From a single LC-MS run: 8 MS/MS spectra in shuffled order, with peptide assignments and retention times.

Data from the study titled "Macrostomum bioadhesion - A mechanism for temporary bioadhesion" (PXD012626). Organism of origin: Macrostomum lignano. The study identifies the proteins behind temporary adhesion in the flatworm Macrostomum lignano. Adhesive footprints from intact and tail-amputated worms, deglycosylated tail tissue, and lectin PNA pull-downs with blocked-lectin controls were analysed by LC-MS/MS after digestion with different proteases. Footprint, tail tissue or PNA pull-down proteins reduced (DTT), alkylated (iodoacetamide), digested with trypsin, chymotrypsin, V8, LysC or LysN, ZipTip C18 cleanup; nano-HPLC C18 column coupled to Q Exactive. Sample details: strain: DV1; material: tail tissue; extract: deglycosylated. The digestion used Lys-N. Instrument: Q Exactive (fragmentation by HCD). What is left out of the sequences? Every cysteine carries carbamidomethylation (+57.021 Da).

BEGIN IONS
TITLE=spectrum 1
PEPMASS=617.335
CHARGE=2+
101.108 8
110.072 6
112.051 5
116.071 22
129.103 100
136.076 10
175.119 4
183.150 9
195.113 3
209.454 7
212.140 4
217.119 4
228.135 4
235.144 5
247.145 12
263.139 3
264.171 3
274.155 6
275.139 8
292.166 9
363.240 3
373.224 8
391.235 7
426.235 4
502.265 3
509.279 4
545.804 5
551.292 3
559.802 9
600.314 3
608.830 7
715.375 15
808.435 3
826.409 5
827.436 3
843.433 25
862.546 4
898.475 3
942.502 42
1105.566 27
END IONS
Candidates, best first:
  KYVQVNRETP - secure
Explained peaks: 101.108 -> a_1 | 116.071 -> y_1 | 136.076 -> imm(Y) | 217.119 -> y_2 | 228.135 -> internal VQ | 235.144 -> internal YV-28 | 263.139 -> internal YV | 264.171 -> a_2 | 274.155 -> b_2-18 | 275.139 -> b_2-17 | 292.166 -> b_2 | 363.240 -> a_3 | 373.224 -> b_3-18 | 391.235 -> b_3 | 502.265 -> y_4 | 509.279 -> b_8^2+ | 551.292 -> b_9-17^2+ | 559.802 -> b_9^2+ | 715.375 -> y_6 | 826.409 -> y_7-17 | 843.433 -> y_7 | 942.502 -> y_8 | 1105.566 -> y_9
RT: 20.2 min

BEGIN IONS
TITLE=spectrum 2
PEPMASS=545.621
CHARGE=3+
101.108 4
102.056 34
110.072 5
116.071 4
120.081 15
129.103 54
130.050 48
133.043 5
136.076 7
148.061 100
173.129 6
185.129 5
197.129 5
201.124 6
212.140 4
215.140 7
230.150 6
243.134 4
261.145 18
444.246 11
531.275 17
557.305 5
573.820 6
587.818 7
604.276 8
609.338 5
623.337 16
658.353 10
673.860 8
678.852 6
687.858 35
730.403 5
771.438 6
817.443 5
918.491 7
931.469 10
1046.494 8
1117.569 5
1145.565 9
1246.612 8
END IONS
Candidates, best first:
  KTVDCLTSRIAELE - secure
Explained peaks: 101.108 -> a_1 | 102.056 -> imm(E) | 130.050 -> y_1-18 | 133.043 -> imm(C(cam)) | 148.061 -> y_1 | 173.129 -> internal TV-28 | 185.129 -> internal IA | 197.129 -> internal LT-18 | 201.124 -> internal TV | 212.140 -> b_2-18 | 215.140 -> internal LT | 230.150 -> b_2 | 243.134 -> y_2-18 | 261.145 -> y_2 | 444.246 -> b_4 | 531.275 -> b_9^2+ | 587.818 -> b_10^2+ | 604.276 -> b_5 | 623.337 -> b_11^2+ | 678.852 -> b_12-18^2+ | 687.858 -> b_12^2+ | 730.403 -> y_6 | 817.443 -> y_7 | 918.491 -> y_8
RT: 39.8 min

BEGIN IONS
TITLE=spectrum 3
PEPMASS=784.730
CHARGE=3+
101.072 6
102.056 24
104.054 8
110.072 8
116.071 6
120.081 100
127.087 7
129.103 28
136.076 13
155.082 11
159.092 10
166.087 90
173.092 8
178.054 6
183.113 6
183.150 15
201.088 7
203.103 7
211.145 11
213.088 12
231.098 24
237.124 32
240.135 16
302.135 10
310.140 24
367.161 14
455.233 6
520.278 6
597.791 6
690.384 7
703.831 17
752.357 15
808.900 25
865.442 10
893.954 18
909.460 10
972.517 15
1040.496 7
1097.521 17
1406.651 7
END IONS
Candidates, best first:
  KAHWASVEMGPPDPILGVTEAF - secure
Explained peaks: 102.056 -> imm(E) | 104.054 -> imm(M) | 110.072 -> imm(H) | 120.081 -> imm(F) | 127.087 -> internal GP-28 | 155.082 -> internal GP | 159.092 -> imm(W) | 166.087 -> y_1 | 173.092 -> internal EA-28 | 183.113 -> b_2-17 | 183.150 -> internal PI-28 | 201.088 -> internal EA | 203.103 -> internal TE-28 | 211.145 -> internal PI | 213.088 -> internal PD | 231.098 -> internal TE | 237.124 -> y_2 | 302.135 -> internal TEA | 310.140 -> internal PPD | 367.161 -> internal GPPD | 455.233 -> b_8^2+ | 520.278 -> internal PPDPI | 597.791 -> b_11^2+ | 703.831 -> b_13^2+ | 752.357 -> b_14^2+ | 808.900 -> b_15^2+ | 865.442 -> b_16^2+ | 893.954 -> b_17^2+ | 909.460 -> b_8 | 1040.496 -> b_9 | 1097.521 -> b_10 | 1406.651 -> b_13
RT: 54.4 min

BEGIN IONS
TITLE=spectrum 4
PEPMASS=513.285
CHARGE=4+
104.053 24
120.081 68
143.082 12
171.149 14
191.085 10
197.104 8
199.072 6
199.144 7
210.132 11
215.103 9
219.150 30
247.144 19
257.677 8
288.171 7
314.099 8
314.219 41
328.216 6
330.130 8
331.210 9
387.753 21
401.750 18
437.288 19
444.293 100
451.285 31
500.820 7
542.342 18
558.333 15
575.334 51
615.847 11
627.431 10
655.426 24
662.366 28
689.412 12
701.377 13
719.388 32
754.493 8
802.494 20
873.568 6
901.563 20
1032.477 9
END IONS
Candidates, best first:
  KRGSLIFVVDDTGSMGRVI - secure
Explained peaks: 104.053 -> imm(M) | 120.081 -> imm(F) | 171.149 -> internal VV-28 | 199.144 -> internal VV | 215.103 -> internal VD | 219.150 -> b_6^3+ | 247.144 -> internal FV | 288.171 -> y_5^2+ | 328.216 -> b_6^2+ | 330.130 -> internal VDD | 401.750 -> b_7^2+ | 444.293 -> y_4 | 451.285 -> b_8^2+ | 500.820 -> b_9^2+ | 542.342 -> b_5 | 558.333 -> b_10^2+ | 575.334 -> y_5 | 615.847 -> b_11^2+ | 627.431 -> a_6 | 655.426 -> b_6 | 662.366 -> y_6 | 701.377 -> y_7-18 | 719.388 -> y_7 | 802.494 -> b_7 | 873.568 -> a_8 | 901.563 -> b_8 | 1032.477 -> y_10-18
RT: 44.8 min

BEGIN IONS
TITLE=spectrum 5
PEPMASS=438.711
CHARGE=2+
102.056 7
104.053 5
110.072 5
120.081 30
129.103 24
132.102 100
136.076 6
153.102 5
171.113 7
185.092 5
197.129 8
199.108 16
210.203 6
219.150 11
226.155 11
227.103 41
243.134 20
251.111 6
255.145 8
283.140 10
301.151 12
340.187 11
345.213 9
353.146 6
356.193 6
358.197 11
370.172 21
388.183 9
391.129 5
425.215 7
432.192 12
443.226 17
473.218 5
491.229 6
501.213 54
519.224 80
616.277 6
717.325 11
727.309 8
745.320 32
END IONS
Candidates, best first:
  KGDMSPEL - secure
Explained peaks: 102.056 -> imm(E) | 104.053 -> imm(M) | 132.102 -> y_1 | 185.092 -> internal SP | 199.108 -> internal PE-28 | 227.103 -> internal PE | 243.134 -> y_2-18 | 251.111 -> b_5-18^2+ | 283.140 -> b_3-18 | 301.151 -> b_3 | 340.187 -> y_3-18 | 358.197 -> y_3 | 391.129 -> internal GDMS | 432.192 -> b_4 | 491.229 -> a_5 | 501.213 -> b_5-18 | 519.224 -> b_5 | 616.277 -> b_6 | 717.325 -> a_7 | 727.309 -> b_7-18 | 745.320 -> b_7
RT: 27.6 min

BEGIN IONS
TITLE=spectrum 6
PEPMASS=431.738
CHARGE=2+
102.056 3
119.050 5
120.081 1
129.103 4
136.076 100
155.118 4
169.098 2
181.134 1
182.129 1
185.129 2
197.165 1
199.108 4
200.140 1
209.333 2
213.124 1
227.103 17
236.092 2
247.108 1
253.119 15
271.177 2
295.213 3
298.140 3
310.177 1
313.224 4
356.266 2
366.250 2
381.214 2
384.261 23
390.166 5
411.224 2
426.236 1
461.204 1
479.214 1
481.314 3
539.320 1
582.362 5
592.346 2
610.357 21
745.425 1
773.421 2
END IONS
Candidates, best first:
  KALAPEYA - secure
Explained peaks: 102.056 -> imm(E) | 136.076 -> imm(Y) | 169.098 -> internal AP | 182.129 -> b_2-18 | 185.129 -> internal AL | 199.108 -> internal PE-28 | 200.140 -> b_2 | 227.103 -> internal PE | 253.119 -> y_2 | 295.213 -> b_3-18 | 298.140 -> internal APE | 313.224 -> b_3 | 356.266 -> a_4 | 366.250 -> b_4-18 | 384.261 -> b_4 | 390.166 -> internal PEY | 411.224 -> internal LAPE | 461.204 -> y_4-18 | 479.214 -> y_4 | 481.314 -> b_5 | 582.362 -> a_6 | 592.346 -> b_6-18 | 610.357 -> b_6 | 745.425 -> a_7 | 773.421 -> b_7
RT: 24.7 min

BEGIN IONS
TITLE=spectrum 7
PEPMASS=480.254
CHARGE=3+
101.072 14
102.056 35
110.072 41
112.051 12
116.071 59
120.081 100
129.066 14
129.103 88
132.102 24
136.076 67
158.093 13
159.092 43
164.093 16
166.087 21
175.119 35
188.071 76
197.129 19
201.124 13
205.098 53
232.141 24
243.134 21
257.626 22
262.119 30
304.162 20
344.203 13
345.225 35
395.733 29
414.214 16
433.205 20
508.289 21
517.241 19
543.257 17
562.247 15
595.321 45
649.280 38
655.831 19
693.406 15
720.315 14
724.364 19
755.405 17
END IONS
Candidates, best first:
  KMRDIAESYLGR - secure
Explained peaks: 102.056 -> imm(E) | 136.076 -> imm(Y) | 158.093 -> y_1-17 | 175.119 -> y_1 | 232.141 -> y_2 | 257.626 -> b_4-17^2+ | 345.225 -> y_3 | 508.289 -> y_4 | 595.321 -> y_5 | 655.831 -> y_11^2+ | 724.364 -> y_6
RT: 30.8 min

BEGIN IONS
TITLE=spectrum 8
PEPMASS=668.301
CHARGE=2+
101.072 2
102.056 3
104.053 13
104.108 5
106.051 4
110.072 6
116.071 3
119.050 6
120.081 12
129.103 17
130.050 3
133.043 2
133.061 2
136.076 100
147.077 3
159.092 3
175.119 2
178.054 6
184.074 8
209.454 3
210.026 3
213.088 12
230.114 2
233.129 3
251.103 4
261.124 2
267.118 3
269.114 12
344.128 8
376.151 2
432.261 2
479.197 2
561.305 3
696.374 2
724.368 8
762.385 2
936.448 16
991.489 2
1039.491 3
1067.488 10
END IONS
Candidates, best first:
  KFGVEYPDMYS - secure
Explained peaks: 102.056 -> imm(E) | 104.053 -> imm(M) | 106.051 -> y_1 | 120.081 -> imm(F) | 136.076 -> imm(Y) | 213.088 -> internal PD | 233.129 -> internal YP-28 | 251.103 -> y_2-18 | 261.124 -> internal YP | 269.114 -> y_2 | 344.128 -> internal PDM | 376.151 -> internal YPD | 432.261 -> b_4 | 561.305 -> b_5 | 696.374 -> a_6 | 724.368 -> b_6 | 936.448 -> b_8 | 1039.491 -> a_9 | 1067.488 -> b_9
RT: 40.0 min